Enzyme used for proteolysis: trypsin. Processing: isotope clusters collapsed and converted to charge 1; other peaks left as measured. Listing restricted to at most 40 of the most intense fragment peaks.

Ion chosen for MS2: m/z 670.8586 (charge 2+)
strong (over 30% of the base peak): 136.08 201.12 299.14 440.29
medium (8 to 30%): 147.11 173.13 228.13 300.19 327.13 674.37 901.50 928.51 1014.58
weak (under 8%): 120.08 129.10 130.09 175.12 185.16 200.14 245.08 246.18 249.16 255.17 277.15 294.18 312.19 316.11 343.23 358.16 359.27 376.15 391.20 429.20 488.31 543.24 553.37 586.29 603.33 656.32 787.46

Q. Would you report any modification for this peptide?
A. No reportable modification.

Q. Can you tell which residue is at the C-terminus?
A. Lysine, i.e. K.

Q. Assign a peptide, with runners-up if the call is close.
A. YYLNLADELVK - 99%

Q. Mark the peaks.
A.
Imm-Y 136.08
a2 299.14
b2 327.13
y1 147.11
internal-LN 228.13
y9 1014.58
y6 674.37
y8 901.50
y1-H2O 129.10
internal-LADE 429.20
y2 246.18
y7 787.46
y4 488.31
internal-YL-CO 249.16
internal-ADE 316.11
y5 603.33
y1-NH3 130.09
internal-DEL 358.16
y3 359.27
internal-YL 277.15
internal-DE 245.08
internal-YLN 391.20
internal-LN-CO 200.14

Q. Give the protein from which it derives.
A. Pyruvate carboxylase (LOC118267677, A0A9R0DMK4, Spodoptera frugiperda), residues 743 to 753; it is shared, with other genes numbering 1.